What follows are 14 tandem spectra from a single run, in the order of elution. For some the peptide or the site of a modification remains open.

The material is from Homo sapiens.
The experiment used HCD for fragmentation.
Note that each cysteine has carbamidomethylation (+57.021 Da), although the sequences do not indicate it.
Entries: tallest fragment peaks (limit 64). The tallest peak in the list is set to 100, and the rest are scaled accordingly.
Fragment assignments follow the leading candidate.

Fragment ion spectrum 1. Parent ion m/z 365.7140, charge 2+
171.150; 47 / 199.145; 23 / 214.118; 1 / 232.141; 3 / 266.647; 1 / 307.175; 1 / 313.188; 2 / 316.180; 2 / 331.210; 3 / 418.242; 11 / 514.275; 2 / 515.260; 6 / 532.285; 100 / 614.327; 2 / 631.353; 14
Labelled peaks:
232.141  y2
331.210  y3
418.242  y4
532.285  y5
266.647  y5 2+
631.353  y6
316.180  y6 2+
199.145  b2
313.188  b3
514.275  y5-H2O
515.260  y5-NH3
614.327  y6-NH3
307.175  y6-H2O 2+
171.150  a2
214.118  internal-VN
Ranking:
- VVNSVGR - 0.99
Calculated mass: 729.4133 Da
Share of listed intensity explained: 100%
Order not shown by the fragments: G6-R7

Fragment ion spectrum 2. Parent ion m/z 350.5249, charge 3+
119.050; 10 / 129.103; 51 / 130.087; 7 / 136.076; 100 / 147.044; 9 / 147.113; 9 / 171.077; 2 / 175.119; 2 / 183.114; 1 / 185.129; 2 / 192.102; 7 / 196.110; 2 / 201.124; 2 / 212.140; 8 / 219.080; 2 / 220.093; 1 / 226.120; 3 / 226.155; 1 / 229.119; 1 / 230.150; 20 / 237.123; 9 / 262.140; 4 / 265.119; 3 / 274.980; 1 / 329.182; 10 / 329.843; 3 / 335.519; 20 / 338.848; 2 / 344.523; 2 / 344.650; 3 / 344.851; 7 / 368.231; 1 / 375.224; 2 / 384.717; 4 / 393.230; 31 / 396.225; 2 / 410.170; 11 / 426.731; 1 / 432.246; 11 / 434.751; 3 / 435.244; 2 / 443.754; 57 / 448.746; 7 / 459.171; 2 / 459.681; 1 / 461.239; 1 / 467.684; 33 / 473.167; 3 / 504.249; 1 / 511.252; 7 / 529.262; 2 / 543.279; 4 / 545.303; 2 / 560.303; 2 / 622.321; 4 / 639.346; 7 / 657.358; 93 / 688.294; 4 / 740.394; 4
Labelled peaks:
147.113  y1
262.140  y2
375.224  y3
432.246  y4
560.303  y5
657.358  y6
329.182  y6 2+
393.230  y7 2+
443.754  y8 2+
265.119  b2
129.103  y1-H2O
130.087  y1-NH3
543.279  y5-NH3
639.346  y6-H2O
384.717  y7-NH3 2+
434.751  y8-H2O 2+
435.244  y8-NH3 2+
237.123  a2
344.523  precursor-H2O 3+
344.851  precursor-NH3 3+
201.124  internal-LD-CO
212.140  internal-TK-H2O
226.120  internal-PQ
226.155  internal-KP
229.119  internal-LD
230.150  internal-TK
396.225  internal-PQGL
511.252  internal-PQGLD
136.076  immonium Y
Ranking:
- YTKPQGLDK - 0.99
Calculated mass: 1048.5553 Da
Share of listed intensity explained: 76%
Order not shown by the fragments: none

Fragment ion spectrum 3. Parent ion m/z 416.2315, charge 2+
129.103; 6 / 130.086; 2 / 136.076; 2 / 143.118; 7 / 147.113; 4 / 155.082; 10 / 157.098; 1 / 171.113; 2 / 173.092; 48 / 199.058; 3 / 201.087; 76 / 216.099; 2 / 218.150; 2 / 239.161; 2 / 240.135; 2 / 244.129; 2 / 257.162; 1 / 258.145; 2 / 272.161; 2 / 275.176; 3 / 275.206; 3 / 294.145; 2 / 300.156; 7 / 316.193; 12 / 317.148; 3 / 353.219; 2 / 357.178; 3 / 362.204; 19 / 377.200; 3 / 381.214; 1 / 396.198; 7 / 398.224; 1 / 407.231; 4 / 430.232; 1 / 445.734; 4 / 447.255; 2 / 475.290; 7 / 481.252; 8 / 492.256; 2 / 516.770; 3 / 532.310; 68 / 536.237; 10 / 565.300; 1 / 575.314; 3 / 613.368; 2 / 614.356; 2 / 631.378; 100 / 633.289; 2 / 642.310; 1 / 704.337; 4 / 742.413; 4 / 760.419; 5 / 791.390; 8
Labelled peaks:
147.113  y1
362.204  y3
475.290  y4
532.310  y5
631.378  y6
316.193  y6 2+
760.419  y7
201.087  b2
300.156  b3
357.178  b4
129.103  y1-H2O
130.086  y1-NH3
257.162  y2-H2O
258.145  y2-NH3
613.368  y6-H2O
614.356  y6-NH3
742.413  y7-H2O
173.092  a2
272.161  a3
407.231  precursor-H2O 2+
143.118  internal-GI-CO
157.098  internal-VG
171.113  internal-GI
216.099  internal-SQ
Ranking:
- AEVGISQK - 0.99
Calculated mass: 830.4498 Da
Share of listed intensity explained: 80%
Order not shown by the fragments: S6-Q7

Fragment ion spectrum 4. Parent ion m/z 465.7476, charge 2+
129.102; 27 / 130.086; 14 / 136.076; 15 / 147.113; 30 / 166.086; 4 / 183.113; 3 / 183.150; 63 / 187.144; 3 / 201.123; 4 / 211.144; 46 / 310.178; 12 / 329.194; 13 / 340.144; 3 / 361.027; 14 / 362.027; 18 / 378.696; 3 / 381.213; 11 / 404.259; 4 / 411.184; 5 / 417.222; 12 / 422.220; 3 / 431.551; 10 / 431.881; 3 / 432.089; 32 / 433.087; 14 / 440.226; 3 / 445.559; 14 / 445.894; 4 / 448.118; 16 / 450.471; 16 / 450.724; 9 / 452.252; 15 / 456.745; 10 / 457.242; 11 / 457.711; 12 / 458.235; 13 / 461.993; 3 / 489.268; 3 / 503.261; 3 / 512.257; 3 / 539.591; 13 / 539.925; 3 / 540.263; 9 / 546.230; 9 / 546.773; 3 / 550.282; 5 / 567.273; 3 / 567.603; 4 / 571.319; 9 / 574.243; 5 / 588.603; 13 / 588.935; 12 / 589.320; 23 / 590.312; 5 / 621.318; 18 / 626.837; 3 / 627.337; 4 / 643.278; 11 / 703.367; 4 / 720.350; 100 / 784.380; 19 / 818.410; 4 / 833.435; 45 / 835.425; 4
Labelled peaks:
147.113  y1
310.178  y2
381.213  y3
452.252  y4
720.350  y6
833.435  y7
417.222  y7 2+
211.144  b2
550.282  b5
621.318  b6
784.380  b7
129.102  y1-H2O
130.086  y1-NH3
183.150  a2
456.745  precursor-H2O 2+
340.144  internal-MHA
411.184  internal-MHAA
136.076  immonium Y
Ranking:
- PLMHAAYK - 0.99
Calculated mass: 929.4793 Da
Share of listed intensity explained: 54%
Order not shown by the fragments: M3-H4

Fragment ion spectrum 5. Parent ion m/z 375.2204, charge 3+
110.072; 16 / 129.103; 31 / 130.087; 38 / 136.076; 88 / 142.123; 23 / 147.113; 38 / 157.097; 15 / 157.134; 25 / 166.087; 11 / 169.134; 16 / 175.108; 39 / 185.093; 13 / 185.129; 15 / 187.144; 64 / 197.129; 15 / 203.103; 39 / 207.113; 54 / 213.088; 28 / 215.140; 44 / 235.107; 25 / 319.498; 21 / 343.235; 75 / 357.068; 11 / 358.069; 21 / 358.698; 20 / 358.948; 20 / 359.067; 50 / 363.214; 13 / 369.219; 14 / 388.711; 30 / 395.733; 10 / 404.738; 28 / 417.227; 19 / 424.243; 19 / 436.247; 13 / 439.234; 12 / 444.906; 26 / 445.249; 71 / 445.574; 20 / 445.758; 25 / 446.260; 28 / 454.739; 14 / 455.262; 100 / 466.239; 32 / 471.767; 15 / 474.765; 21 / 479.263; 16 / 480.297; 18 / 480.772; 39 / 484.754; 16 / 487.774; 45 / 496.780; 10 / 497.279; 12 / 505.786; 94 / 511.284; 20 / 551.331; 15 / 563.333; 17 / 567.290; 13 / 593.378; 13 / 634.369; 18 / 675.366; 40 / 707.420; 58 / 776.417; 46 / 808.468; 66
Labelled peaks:
147.113  y1
343.235  y3
480.297  y4
593.378  y5
707.420  y6
808.468  y7
404.738  y7 2+
455.262  y8 2+
505.786  y9 2+
215.140  b2
129.103  y1-H2O
130.087  y1-NH3
395.733  y7-H2O 2+
446.260  y8-H2O 2+
496.780  y9-H2O 2+
197.129  b2-H2O
187.144  a2
369.219  precursor-H2O 3+
466.239  internal-TNLH
110.072  immonium H
497.279  y9-H2O 2+ M+1
Ranking:
- ITTTNLHPVK - 0.99
Calculated mass: 1122.6397 Da
Share of listed intensity explained: 42%
Order not shown by the fragments: P8-V9

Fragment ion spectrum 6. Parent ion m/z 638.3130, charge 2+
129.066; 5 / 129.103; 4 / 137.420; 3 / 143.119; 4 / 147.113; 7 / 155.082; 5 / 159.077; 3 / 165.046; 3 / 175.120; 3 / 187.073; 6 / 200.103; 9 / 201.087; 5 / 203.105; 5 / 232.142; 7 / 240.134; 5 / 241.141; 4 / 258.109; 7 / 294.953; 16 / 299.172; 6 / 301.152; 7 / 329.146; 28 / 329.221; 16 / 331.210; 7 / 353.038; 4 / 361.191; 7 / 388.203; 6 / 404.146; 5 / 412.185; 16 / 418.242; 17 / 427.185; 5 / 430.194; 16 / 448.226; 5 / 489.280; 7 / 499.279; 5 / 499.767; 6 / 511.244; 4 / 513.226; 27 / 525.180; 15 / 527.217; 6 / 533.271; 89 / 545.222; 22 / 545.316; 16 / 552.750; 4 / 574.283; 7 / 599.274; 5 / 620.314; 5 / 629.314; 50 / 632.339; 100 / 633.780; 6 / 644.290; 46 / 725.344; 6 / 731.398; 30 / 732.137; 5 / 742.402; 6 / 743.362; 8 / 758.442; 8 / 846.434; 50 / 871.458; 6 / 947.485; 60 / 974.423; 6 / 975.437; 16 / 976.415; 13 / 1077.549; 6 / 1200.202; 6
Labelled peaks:
175.120  y1
232.142  y2
331.210  y3
418.242  y4
533.271  y5
632.339  y6
731.398  y7
846.434  y8
947.485  y9
574.283  y11 2+
129.066  b2
200.103  b3
329.146  b4
430.194  b5
545.222  b6
644.290  b7
743.362  b8
412.185  b5-H2O
527.217  b6-H2O
725.344  b8-H2O
301.152  a4
629.314  precursor-H2O 2+
201.087  internal-AE
258.109  internal-GAE
Ranking:
- AGAETDVVN[Deamidated]SVGR - 0.99
Calculated mass: 1274.6103 Da
Share of listed intensity explained: 67%
Order not shown by the fragments: A1-G2

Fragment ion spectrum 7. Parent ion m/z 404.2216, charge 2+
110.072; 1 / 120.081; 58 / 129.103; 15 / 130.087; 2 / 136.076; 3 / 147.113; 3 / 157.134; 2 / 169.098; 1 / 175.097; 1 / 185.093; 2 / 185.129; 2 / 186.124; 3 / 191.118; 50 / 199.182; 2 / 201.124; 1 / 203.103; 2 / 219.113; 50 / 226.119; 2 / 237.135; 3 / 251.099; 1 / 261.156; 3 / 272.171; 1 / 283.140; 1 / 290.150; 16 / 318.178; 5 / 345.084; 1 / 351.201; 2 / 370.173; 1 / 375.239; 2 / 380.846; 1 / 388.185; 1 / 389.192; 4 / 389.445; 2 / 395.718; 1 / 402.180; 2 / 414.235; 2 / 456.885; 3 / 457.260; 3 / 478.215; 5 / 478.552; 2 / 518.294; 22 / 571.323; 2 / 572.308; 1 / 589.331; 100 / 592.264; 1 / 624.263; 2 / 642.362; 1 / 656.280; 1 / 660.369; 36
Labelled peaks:
147.113  y1
261.156  y2
318.178  y3
518.294  y5
589.331  y6
660.369  y7
219.113  b2
290.150  b3
129.103  y1-H2O
130.087  y1-NH3
388.185  y4-NH3
571.323  y6-H2O
572.308  y6-NH3
642.362  y7-H2O
191.118  a2
157.134  internal-AL-CO
185.129  internal-AL
201.124  internal-LS
120.081  immonium F
Ranking:
- FAALSGNK - 0.99
Calculated mass: 806.4287 Da
Share of listed intensity explained: 87%
Order not shown by the fragments: L4-S5

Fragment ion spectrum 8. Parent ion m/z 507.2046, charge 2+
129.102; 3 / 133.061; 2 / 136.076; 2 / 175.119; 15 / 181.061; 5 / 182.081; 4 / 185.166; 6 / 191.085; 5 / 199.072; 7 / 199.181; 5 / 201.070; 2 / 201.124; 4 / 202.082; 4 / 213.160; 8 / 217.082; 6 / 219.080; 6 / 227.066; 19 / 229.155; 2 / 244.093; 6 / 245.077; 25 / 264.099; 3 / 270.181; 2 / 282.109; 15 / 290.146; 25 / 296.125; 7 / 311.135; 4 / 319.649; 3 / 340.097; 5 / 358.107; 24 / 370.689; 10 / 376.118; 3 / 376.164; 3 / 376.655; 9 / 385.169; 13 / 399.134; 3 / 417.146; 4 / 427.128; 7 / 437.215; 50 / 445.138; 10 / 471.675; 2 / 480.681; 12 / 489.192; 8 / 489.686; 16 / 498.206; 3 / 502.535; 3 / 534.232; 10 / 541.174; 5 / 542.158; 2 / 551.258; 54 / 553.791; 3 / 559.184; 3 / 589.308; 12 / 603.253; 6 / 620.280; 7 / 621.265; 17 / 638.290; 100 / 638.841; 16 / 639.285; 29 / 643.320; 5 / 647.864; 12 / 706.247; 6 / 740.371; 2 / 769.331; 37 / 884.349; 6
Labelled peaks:
175.119  y1
290.146  y2
437.215  y3
551.258  y4
638.290  y5
319.649  y5 2+
769.331  y6
385.169  y6 2+
245.077  b2
376.118  b3
534.232  y4-NH3
620.280  y5-H2O
621.265  y5-NH3
311.135  y5-NH3 2+
376.164  y6-H2O 2+
376.655  y6-NH3 2+
227.066  b2-H2O
358.107  b3-H2O
445.138  b4-H2O
559.184  b5-H2O
706.247  b6-H2O
217.082  a2
191.085  internal-MS-CO
201.070  internal-MS-H2O
202.082  internal-SN
219.080  internal-MS
Ranking:
- EDMSNFDR - 0.99
Calculated mass: 1012.3920 Da
Share of listed intensity explained: 65%
Order not shown by the fragments: E1-D2

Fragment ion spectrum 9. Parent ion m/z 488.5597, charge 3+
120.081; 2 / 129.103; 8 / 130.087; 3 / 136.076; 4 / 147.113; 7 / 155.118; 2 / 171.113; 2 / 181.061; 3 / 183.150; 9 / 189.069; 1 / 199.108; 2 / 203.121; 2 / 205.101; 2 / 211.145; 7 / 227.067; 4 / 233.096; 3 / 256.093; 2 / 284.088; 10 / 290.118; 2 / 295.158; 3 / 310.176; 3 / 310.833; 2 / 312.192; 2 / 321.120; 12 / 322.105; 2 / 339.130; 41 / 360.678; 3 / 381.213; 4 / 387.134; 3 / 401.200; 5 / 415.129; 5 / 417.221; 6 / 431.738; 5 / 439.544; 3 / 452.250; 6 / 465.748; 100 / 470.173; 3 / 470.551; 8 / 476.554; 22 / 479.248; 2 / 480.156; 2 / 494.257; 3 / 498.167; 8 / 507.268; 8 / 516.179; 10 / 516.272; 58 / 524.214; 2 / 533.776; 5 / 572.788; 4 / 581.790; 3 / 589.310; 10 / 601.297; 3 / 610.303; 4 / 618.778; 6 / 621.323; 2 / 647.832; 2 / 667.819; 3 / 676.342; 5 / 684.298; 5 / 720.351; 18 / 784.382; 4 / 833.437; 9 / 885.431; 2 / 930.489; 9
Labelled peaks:
147.113  y1
310.176  y2
381.213  y3
452.250  y4
589.310  y5
295.158  y5 2+
720.351  y6
360.678  y6 2+
833.437  y7
417.221  y7 2+
930.489  y8
465.748  y8 2+
516.272  y9 2+
581.790  y10 2+
610.303  y11 2+
667.819  y12 2+
129.103  y1-H2O
130.087  y1-NH3
507.268  y9-H2O 2+
572.788  y10-H2O 2+
601.297  y11-H2O 2+
227.067  b2-H2O
284.088  b3-H2O
415.129  b4-H2O
516.179  b5-H2O
171.113  internal-TP-CO
183.150  internal-PL-CO
189.069  internal-GM
199.108  internal-TP
205.101  internal-MT-CO
211.145  internal-PL
233.096  internal-MT
290.118  internal-GMT
312.192  internal-TPL
479.248  internal-PLMH
621.323  internal-PLMHAA
136.076  immonium Y
Ranking:
- EN[Deamidated]GMTPLMHAAYK - 0.99
Calculated mass: 1462.6585 Da
Share of listed intensity explained: 68%
Order not shown by the fragments: none

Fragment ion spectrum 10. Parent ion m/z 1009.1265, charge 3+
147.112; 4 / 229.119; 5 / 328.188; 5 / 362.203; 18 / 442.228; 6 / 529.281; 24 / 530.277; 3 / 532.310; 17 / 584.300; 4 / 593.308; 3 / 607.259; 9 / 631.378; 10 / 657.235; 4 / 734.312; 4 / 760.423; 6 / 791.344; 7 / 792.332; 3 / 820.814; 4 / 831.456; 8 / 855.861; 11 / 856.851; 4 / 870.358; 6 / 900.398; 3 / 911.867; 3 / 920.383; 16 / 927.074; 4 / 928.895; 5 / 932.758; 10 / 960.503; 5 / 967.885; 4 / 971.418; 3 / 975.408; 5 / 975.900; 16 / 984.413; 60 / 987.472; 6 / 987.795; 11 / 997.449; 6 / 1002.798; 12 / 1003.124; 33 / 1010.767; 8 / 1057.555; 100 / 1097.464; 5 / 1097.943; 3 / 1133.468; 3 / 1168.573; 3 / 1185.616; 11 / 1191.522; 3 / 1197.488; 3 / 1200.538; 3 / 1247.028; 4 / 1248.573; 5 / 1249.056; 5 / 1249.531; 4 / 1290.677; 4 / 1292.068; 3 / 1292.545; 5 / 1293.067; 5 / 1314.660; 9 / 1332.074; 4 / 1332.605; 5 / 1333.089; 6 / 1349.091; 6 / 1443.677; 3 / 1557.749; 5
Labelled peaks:
147.112  y1
362.203  y3
532.310  y5
631.378  y6
760.423  y7
831.456  y8
960.503  y9
1057.555  y10
529.281  y10 2+
1185.616  y11
593.308  y11 2+
1314.660  y12
1443.677  y13
1557.749  y14
1332.605  b24 2+
1168.573  y11-NH3
584.300  y11-H2O 2+
900.398  y16-NH3 2+
1191.522  b11-H2O
1003.124  precursor-H2O 3+
229.119  internal-LD
328.188  internal-LDV
442.228  internal-LDVN
Ranking:
- ENHGKLDVNSN[Deamidated]CVNEEQPEAEVGISQK - 0.30
- EN[Deamidated]HGKLDVNSNCVNEEQPEAEVGISQK - 0.25
- ENHGKLDVN[Deamidated]SNCVNEEQPEAEVGISQK - 0.25
- ENHGKLDVNSNCVNEEQPEAEVGISQK with an M+1 precursor - 0.05

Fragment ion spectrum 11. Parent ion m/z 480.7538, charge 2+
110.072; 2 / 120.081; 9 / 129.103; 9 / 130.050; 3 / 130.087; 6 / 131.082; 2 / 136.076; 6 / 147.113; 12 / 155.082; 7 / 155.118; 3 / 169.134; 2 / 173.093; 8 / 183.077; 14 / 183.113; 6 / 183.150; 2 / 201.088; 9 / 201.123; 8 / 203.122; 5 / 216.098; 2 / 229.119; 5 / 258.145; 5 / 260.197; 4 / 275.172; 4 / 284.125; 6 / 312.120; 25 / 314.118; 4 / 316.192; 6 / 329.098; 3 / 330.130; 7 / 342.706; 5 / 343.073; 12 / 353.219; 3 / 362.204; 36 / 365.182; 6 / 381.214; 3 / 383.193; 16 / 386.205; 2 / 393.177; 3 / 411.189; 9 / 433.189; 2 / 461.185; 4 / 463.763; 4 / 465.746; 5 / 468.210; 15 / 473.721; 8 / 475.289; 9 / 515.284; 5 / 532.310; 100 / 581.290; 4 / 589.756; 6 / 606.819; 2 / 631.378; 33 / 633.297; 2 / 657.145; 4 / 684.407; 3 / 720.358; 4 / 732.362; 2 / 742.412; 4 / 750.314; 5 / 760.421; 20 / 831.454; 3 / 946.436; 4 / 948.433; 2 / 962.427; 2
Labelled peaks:
147.113  y1
275.172  y2
362.204  y3
475.289  y4
532.310  y5
631.378  y6
316.192  y6 2+
760.421  y7
831.454  y8
201.088  b2
330.130  b3
129.103  y1-H2O
130.087  y1-NH3
258.145  y2-NH3
515.284  y5-NH3
742.412  y7-H2O
183.077  b2-H2O
312.120  b3-H2O
411.189  b4-H2O
468.210  b5-H2O
581.290  b6-H2O
173.093  a2
183.113  internal-IS-H2O
201.123  internal-IS
216.098  internal-SQ
229.119  internal-EV
386.205  internal-GISQ
Ranking:
- EAEVGISQK - 0.99
Calculated mass: 959.4924 Da
Share of listed intensity explained: 69%
Order not shown by the fragments: none

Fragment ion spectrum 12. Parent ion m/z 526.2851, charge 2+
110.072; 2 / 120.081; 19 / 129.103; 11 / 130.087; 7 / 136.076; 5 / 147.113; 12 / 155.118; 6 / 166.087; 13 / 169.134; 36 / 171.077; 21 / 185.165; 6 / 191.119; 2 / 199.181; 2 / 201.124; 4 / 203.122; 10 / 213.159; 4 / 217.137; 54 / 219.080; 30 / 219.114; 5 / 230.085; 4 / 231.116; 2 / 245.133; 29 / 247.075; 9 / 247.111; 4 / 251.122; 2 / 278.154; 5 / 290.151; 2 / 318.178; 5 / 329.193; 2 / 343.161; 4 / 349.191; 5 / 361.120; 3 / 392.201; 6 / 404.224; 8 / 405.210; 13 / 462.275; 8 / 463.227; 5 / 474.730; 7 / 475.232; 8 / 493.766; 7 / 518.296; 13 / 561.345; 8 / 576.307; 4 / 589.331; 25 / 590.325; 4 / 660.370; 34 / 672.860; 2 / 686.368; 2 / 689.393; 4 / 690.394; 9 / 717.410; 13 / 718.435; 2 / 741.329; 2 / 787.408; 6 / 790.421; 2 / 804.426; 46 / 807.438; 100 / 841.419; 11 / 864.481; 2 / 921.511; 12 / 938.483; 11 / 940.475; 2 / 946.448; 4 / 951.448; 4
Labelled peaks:
147.113  y1
318.178  y3
405.210  y4
518.296  y5
589.331  y6
660.370  y7
807.438  y8
404.224  y8 2+
938.483  y9
245.133  b2
392.201  b3
129.103  y1-H2O
130.087  y1-NH3
217.137  a2
191.119  internal-FA-CO
201.124  internal-LS
219.114  internal-FA
290.151  internal-FAA
120.081  immonium F
Ranking:
- LMFAALSGNK - 0.99
Calculated mass: 1050.5532 Da
Share of listed intensity explained: 51%
Order not shown by the fragments: G8-N9

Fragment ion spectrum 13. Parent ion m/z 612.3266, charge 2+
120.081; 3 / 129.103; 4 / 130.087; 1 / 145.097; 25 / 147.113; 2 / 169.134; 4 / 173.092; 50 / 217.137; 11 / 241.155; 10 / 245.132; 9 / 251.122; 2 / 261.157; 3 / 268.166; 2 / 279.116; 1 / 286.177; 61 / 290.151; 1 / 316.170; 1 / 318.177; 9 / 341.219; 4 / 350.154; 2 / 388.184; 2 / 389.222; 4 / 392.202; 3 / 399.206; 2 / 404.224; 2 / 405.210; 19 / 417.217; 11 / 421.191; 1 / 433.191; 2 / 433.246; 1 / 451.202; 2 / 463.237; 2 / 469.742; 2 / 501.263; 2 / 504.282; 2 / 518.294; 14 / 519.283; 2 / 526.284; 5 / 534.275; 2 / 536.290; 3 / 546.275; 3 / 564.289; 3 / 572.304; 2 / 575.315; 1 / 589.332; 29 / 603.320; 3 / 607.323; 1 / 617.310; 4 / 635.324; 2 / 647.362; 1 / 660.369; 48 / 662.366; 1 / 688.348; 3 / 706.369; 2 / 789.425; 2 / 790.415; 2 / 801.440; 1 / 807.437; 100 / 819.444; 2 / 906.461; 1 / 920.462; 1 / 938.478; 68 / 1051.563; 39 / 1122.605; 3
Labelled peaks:
147.113  y1
261.157  y2
318.177  y3
405.210  y4
518.294  y5
589.332  y6
660.369  y7
807.437  y8
404.224  y8 2+
938.478  y9
469.742  y9 2+
1051.563  y10
526.284  y10 2+
1122.605  y11
173.092  b2
286.177  b3
417.217  b4
564.289  b5
635.324  b6
819.444  b8
129.103  y1-H2O
130.087  y1-NH3
388.184  y4-NH3
501.263  y5-NH3
572.304  y6-NH3
789.425  y8-H2O
790.415  y8-NH3
920.462  y9-H2O
268.166  b3-H2O
399.206  b4-H2O
546.275  b5-H2O
617.310  b6-H2O
688.348  b7-H2O
801.440  b8-H2O
145.097  a2
389.222  a4
536.290  a5
603.320  precursor-H2O 2+
217.137  internal-LM-CO
245.132  internal-LM
251.122  internal-MF-CO
279.116  internal-MF
290.151  internal-FAA
316.170  internal-ALM
350.154  internal-MFA
392.202  internal-LMF
421.191  internal-MFAA
463.237  internal-ALMF
120.081  immonium F
Ranking:
- TALMFAALSGNK - 0.99
Calculated mass: 1222.6380 Da
Share of listed intensity explained: 94%
Order not shown by the fragments: none

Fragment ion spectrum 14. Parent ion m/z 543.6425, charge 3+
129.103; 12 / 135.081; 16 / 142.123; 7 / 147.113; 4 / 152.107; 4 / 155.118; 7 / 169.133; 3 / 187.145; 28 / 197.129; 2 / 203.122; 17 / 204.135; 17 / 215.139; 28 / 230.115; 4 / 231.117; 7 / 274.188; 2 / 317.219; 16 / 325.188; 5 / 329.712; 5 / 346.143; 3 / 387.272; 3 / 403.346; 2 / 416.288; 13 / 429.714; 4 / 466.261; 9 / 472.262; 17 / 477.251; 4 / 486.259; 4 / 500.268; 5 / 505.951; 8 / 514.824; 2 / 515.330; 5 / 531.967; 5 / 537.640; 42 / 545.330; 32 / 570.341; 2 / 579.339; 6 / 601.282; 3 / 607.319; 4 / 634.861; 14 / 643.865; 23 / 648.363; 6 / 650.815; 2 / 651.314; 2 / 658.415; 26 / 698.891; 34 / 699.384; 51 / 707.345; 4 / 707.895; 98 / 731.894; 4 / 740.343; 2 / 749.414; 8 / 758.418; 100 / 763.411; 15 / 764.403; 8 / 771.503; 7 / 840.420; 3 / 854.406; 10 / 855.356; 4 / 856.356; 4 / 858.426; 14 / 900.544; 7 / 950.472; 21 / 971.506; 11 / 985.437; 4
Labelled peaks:
147.113  y1
204.135  y2
317.219  y3
416.288  y4
545.330  y5
658.415  y6
329.712  y6 2+
771.503  y7
900.544  y8
514.824  y9 2+
579.339  y10 2+
643.865  y11 2+
707.895  y12 2+
472.262  y12 3+
758.418  y13 2+
505.951  y13 3+
215.139  b2
601.282  b5
858.426  b7
429.714  b7 2+
971.506  b8
486.259  b8 2+
607.319  b10 2+
129.103  y1-H2O
570.341  y10-H2O 2+
634.861  y11-H2O 2+
698.891  y12-H2O 2+
699.384  y12-NH3 2+
749.414  y13-H2O 2+
197.129  b2-H2O
325.188  b3-H2O
840.420  b7-H2O
477.251  b8-H2O 2+
187.145  a2
537.640  precursor-H2O 3+
230.115  internal-TQ
Ranking:
- LTQEEKELLEVIGK - 0.99
Calculated mass: 1627.9033 Da
Share of listed intensity explained: 79%
Order not shown by the fragments: none